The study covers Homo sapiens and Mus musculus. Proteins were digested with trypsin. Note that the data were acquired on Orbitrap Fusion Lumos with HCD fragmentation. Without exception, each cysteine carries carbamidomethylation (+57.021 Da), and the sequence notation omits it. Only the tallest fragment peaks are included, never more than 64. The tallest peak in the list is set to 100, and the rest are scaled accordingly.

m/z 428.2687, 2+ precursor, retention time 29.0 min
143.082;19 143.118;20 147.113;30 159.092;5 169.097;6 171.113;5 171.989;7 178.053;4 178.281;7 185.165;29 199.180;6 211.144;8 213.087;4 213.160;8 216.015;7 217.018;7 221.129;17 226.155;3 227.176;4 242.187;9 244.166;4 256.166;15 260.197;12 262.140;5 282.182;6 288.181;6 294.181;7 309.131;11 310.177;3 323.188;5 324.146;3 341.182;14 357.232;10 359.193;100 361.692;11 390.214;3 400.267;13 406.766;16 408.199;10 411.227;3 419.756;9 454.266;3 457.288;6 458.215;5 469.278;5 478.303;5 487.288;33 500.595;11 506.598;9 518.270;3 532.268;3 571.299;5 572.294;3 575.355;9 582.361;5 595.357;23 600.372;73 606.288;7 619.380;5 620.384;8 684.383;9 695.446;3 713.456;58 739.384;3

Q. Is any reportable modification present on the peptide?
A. Yes. To report: carbamylation on the N-terminus.

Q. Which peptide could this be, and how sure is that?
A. [Carbamyl]-VILKPDK
Conf.: 85%
Alternative assignments: -

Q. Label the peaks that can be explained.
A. y3 359.193; y5 600.372; y6 713.456; y4 487.288; y1 147.113; b1 143.082; b2 256.166; y3-H2O 341.182; y6²⁺ 357.232; precursor-NH3²⁺ 419.756; internal-LK 242.187; internal-IL-CO 199.180; y4-H2O 469.278; y5-H2O 582.361; y2 262.140; internal-IL 227.176; internal-PD 213.087; internal-KP 226.155; y6-H2O 695.446; internal-LKPD 454.266

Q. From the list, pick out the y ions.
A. y1, y2, y3, y4, y5 and y6.

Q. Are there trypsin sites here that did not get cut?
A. Zero.

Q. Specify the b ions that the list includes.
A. b1 and b2.

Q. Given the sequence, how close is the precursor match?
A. The calculated m/z equals 428.2686; accordingly, the error equals +0.3 ppm.